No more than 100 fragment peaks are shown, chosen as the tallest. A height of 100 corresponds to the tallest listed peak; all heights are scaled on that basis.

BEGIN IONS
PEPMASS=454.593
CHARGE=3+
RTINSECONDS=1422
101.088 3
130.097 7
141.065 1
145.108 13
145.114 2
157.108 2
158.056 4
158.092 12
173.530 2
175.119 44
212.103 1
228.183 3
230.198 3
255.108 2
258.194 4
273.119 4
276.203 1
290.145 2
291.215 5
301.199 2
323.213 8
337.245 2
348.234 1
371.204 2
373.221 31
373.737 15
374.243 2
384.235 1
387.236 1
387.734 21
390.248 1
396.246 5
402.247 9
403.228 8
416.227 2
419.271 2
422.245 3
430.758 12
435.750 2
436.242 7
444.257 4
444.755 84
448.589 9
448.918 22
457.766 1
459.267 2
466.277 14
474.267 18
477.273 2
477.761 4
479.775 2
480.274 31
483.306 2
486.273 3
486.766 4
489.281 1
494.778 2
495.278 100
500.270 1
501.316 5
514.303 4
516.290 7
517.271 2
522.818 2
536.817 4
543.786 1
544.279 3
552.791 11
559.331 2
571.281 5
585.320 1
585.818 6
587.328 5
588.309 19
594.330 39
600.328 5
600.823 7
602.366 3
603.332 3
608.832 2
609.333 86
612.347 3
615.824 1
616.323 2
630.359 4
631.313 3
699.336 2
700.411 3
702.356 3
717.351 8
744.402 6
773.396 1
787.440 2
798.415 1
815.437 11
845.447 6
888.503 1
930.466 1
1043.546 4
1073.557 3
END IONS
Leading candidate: [+144.1021]-LDK[+144.1021]ENAIDR [0.50] or [+144.1021]-LDK[+144.1021]ENALDR [0.50]
Leucine and isoleucine cannot be told apart here.
Neutral mass: 1360.757 Da
Peak assignments, assuming the first:
  145.108 whole tag
  157.108 y1-H2O
  158.092 y1-NH3
  175.119 y1
  230.198 a1
  258.194 b1
  273.119 y2-NH3
  290.145 y2
  323.213 b3++
  373.221 b2
  384.235 int(K[+144.1021]E-H2O)
  387.734 b4++
  402.247 int(K[+144.1021]E)
  403.228 y3
  435.750 b5-H2O++
  436.242 b5-NH3++
  444.755 b5++
  448.589 prec-H2O+++
  448.918 prec-NH3+++
  474.267 y4
  480.274 b6++
  486.273 y7-H2O++
  486.766 y7-NH3++
  495.278 y7++
  516.290 int(K[+144.1021]EN)
  517.271 int(DK[+144.1021]E)
  536.817 b7++
  543.786 y8-H2O++
  544.279 y8-NH3++
  552.791 y8++
  571.281 y5-NH3
  585.320 b8-H2O++
  585.818 b8-NH3++
  587.328 int(K[+144.1021]ENA)
  588.309 y5
  594.330 b8++
  631.313 int(DK[+144.1021]EN)
  699.336 y6-H2O
  717.351 y6
  888.503 b5

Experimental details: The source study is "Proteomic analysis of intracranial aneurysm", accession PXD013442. This one is from Homo sapiens. Recorded for this sample: material: brain vessel tissue; groups in itraq mix: control and three intracranial aneurysm subgroups (pooled). The proteins were cleaved with trypsin. Fragmentation: HCD; instrument: LTQ Orbitrap.